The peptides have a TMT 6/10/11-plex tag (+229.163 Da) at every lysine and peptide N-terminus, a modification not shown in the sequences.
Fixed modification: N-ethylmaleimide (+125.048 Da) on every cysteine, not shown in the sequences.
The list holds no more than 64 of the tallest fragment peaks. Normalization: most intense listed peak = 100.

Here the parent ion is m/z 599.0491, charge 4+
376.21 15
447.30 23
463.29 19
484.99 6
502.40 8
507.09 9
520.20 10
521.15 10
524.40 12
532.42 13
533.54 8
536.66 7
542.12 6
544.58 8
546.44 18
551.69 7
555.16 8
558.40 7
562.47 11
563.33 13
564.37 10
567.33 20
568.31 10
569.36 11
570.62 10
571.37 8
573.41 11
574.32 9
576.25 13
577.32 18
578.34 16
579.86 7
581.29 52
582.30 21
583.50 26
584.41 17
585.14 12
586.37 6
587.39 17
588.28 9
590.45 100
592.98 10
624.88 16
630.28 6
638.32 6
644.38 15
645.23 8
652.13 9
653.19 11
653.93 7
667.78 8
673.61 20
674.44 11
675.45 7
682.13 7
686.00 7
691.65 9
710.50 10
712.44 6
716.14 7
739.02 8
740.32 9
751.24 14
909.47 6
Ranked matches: {"NSTPNSSGGGGGGSGGNDQLSK": "secure, 99%"}
PTMs: only the fixed ones | Monoisotopic mass: 2392.1621 Da | Explained intensity: 13% | Cleavages seen: 7 of 21 | From protein: RNA-binding motif, single-stranded-interacting protein 2 (Rbms2, Q8VC70) | Position in protein: 36-57 | Protein's organism: Mus musculus | Order not fixed by the main ion series: N1-S7, S14-Q19
Annotated peaks:
376.21 15 y1
447.30 23 none
463.29 19 y2
484.99 6 none
502.40 8 none
507.09 9 none
520.20 10 none
521.15 10 none
524.40 12 none
532.42 13 none
533.54 8 none
536.66 7 none
542.12 6 none
544.58 8 none
546.44 18 none
551.69 7 none
555.16 8 none
558.40 7 y3-H2O
562.47 11 none
563.33 13 none
564.37 10 none
567.33 20 none
568.31 10 none
569.36 11 none
570.62 10 none
571.37 8 none
573.41 11 b11++
574.32 9 none
576.25 13 y3
577.32 18 none
578.34 16 none
579.86 7 none
581.29 52 none
582.30 21 none
583.50 26 none
584.41 17 none
585.14 12 none
586.37 6 none
587.39 17 none
588.28 9 none
590.45 100 none
592.98 10 none
624.88 16 y11++
630.28 6 b13++
638.32 6 none
644.38 15 none
645.23 8 none
652.13 9 none
653.19 11 none
653.93 7 none
667.78 8 none
673.61 20 none
674.44 11 none
675.45 7 none
682.13 7 none
686.00 7 none
691.65 9 none
710.50 10 y14++
712.44 6 none
716.14 7 none
739.02 8 y15++
740.32 9 none
751.24 14 none
909.47 6 b19++

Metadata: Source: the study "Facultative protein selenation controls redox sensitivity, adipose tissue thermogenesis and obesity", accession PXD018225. Source species: Mus musculus. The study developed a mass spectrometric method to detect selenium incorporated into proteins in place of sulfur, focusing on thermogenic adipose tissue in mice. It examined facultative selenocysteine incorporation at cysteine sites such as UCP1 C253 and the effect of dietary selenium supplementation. Protease for the digest: trypsin. The fragmentation method was CID, and the measurements were made on LTQ Orbitrap Velos. MS2 resolution: low (0.5 m/z tolerance).